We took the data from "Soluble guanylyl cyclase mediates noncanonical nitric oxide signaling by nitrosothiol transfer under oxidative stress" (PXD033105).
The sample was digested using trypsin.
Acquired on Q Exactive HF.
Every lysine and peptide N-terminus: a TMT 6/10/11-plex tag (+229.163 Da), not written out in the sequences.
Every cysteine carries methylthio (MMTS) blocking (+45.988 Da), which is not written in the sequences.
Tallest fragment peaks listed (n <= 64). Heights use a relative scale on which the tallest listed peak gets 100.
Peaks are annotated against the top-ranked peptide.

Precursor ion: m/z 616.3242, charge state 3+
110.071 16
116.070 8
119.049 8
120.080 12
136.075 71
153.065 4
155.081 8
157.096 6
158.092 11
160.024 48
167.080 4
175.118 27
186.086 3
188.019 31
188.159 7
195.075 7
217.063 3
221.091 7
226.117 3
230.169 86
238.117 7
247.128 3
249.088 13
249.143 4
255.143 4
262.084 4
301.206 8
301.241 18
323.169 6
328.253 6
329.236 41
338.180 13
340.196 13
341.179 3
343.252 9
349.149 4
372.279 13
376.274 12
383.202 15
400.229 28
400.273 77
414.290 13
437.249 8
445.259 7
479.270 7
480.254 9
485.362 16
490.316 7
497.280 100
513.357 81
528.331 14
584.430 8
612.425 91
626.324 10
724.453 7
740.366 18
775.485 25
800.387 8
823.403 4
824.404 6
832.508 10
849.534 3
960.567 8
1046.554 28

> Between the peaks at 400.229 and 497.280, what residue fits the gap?
A residue mass of 97.053, that of proline (P), matches the observed gap of 97.051.

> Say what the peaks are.
175.12 y1 +R
400.23 y4 +PGA
497.28 y5 +P
249.14 y5^2
626.32 y6 +E
740.37 y7 +N
329.24 b1 +V
400.27 b2 +A
513.36 b3 +L
612.43 b4 +V
775.49 b5 +Y
832.51 b6 +G
960.57 b7 +Q
158.09 y1-17
383.20 y4-17
480.25 y5-17
823.40 y8-64
301.24 a1
372.28 a2
485.36 a3
584.43 a4
155.08 internal PG
186.09 internal GQ
221.09 internal YG
226.12 internal PGA
262.08 internal M[+15.9949]N
323.17 internal PPGA
349.15 internal YGQ
136.08 imm(Y)
230.17 cleaved tag

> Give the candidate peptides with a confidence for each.
VALVYGQM[+15.9949]NEPPGAR
Estimated probability: 0.99
Also possible: n/a